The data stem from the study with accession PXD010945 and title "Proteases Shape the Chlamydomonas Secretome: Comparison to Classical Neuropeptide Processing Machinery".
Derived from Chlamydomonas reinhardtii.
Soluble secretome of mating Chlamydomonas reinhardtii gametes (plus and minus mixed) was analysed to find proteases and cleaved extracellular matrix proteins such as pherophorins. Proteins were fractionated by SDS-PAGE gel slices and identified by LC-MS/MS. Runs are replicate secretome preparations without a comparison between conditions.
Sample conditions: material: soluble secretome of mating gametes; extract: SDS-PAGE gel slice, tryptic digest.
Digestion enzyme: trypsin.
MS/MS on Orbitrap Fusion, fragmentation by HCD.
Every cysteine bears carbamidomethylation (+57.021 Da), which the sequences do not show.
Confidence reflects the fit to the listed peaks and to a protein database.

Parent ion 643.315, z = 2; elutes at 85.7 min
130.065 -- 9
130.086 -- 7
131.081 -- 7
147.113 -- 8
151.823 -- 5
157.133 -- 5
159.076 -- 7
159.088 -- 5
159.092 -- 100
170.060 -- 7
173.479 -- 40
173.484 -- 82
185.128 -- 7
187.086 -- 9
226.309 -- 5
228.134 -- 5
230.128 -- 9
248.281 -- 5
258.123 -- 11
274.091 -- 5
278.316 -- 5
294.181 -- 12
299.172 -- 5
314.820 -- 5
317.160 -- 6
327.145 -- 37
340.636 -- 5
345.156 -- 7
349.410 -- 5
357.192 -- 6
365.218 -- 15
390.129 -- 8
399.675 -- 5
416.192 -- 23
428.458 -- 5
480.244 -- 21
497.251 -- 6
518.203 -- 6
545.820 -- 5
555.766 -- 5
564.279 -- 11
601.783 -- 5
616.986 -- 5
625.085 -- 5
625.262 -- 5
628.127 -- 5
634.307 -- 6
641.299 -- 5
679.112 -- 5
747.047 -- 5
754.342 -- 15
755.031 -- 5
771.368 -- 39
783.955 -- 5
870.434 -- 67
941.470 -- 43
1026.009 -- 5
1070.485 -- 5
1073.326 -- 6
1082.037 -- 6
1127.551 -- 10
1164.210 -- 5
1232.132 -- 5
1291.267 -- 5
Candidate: GTWAVQYDAFK, 0.99
Formula: C61H84N14O17; Theoretical neutral mass: 1284.6139 Da; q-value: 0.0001; Protein: Radial spoke head protein 9 homolog (RSP9, Q27YU5); Position in protein: 217-227; Taxon: Chlamydomonas reinhardtii; Order not shown by the fragments: G1-T2, Q6-Y7
Annotation:
- y1-NH3, 130.086
- a2, 131.081
- y1, 147.113
- b2, 159.076
- imm(W), 159.092
- int VQ, 228.134
- int WA-CO, 230.128
- int WA, 258.123
- y2, 294.181
- int AVQ, 299.172
- a3, 317.160
- b3-H2O, 327.145
- b3, 345.156
- int WAV, 357.192
- y3, 365.218
- b4, 416.192
- y4, 480.244
- b5-H2O, 497.251
- y9-NH3(2+), 555.766
- y9(2+), 564.279
- precursor-H2O(2+), 634.307
- y6-NH3, 754.342
- y6, 771.368
- y7, 870.434
- y8, 941.470
- y9, 1127.551